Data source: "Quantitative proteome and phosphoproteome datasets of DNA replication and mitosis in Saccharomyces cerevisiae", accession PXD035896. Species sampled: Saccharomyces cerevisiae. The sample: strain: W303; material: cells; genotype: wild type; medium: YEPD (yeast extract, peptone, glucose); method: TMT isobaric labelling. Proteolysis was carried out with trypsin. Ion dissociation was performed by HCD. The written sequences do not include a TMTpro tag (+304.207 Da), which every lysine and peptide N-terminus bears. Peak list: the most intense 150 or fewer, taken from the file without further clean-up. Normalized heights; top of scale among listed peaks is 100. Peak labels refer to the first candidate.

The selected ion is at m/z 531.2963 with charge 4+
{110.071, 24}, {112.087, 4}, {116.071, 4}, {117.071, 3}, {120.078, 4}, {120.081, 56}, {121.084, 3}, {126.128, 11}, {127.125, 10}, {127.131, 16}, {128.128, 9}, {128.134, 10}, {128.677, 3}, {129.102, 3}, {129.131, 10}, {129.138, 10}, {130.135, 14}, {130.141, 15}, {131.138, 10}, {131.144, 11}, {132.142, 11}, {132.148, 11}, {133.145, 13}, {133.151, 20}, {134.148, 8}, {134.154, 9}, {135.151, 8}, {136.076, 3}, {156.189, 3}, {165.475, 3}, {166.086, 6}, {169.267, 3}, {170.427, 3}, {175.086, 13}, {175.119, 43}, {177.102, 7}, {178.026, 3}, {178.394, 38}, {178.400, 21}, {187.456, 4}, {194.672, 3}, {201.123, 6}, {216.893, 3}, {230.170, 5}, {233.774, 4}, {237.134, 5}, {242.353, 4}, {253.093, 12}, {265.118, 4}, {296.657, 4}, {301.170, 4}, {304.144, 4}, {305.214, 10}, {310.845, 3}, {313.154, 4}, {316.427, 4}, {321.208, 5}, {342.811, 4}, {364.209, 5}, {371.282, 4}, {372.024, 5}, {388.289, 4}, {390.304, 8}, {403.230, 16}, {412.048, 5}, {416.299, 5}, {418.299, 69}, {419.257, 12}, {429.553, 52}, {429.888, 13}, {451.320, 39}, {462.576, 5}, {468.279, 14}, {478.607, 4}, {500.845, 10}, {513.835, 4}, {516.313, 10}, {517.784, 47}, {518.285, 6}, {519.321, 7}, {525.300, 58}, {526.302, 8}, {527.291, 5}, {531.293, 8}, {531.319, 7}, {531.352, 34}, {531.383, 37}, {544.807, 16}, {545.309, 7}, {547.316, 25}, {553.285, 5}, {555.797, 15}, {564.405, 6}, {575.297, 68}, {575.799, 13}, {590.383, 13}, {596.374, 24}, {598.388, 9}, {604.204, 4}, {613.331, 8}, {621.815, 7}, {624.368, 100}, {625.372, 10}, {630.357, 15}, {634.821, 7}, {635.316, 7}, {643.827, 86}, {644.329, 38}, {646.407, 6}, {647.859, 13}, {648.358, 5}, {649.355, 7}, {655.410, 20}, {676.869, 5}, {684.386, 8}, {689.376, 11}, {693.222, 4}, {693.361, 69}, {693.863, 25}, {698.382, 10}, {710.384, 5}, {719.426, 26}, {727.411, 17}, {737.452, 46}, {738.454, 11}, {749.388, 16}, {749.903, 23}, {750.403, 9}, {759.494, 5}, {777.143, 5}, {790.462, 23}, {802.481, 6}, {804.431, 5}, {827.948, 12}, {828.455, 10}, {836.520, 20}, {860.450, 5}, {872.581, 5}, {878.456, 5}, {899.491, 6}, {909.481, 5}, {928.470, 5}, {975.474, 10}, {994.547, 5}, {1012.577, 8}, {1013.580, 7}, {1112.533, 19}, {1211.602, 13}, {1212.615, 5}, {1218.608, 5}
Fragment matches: 110.071 -> imm. H; 112.087 -> imm. R-17; 126.128 -> tag reporter; 127.125 -> tag reporter; 127.131 -> tag reporter; 128.128 -> tag reporter; 128.134 -> tag reporter; 129.131 -> tag reporter; 129.138 -> tag reporter; 130.135 -> tag reporter; 130.141 -> tag reporter; 131.138 -> tag reporter; 131.144 -> tag reporter; 132.142 -> tag reporter; 132.148 -> tag reporter; 133.145 -> tag reporter; 133.151 -> tag reporter; 134.148 -> tag reporter; 134.154 -> tag reporter; 135.151 -> tag reporter; 136.076 -> imm. Y; 175.119 -> y1; 237.134 -> internal-VH; 305.214 -> tag ion; 364.209 -> y6^2; 403.230 -> y3; 429.553 -> y11^3; 429.888 -> y11^3+i; 462.576 -> y12^3; 468.279 -> b1; 516.313 -> y4; 525.300 -> b2; 526.302 -> b2+i; 531.293 -> prec^4; 555.797 -> b7^2; 575.297 -> y10^2; 575.799 -> y10^2+i; 596.374 -> a3; 613.331 -> y5-17; 624.368 -> b3; 625.372 -> b3+i; 630.357 -> y5; 634.821 -> y11-18^2; 635.316 -> y11-17^2; 643.827 -> y11^2; 644.329 -> y11^2+i; 647.859 -> b9^2; 648.358 -> b9^2+i; 689.376 -> b10-18^2; 693.361 -> y12^2; 693.863 -> y12^2+i; 698.382 -> b10^2; 710.384 -> y6-17; 727.411 -> y6; 737.452 -> b4; 738.454 -> b4+i; 749.903 -> y13^2; 750.403 -> y13^2+i; 827.948 -> y15^2; 828.455 -> y15^2+i; 836.520 -> b5; 899.491 -> y8; 1012.577 -> y9; 1013.580 -> y9+i
Matches:
1. YGVIVHDIATPNLIDR and a sodium ion in place of a proton (+21.982 Da), position not fixed by the fragments - 90%
Protein: Mannose-1-phosphate guanyltransferase (PSA1, P41940); Location: 144-159; Observed mass: 2121.156 Da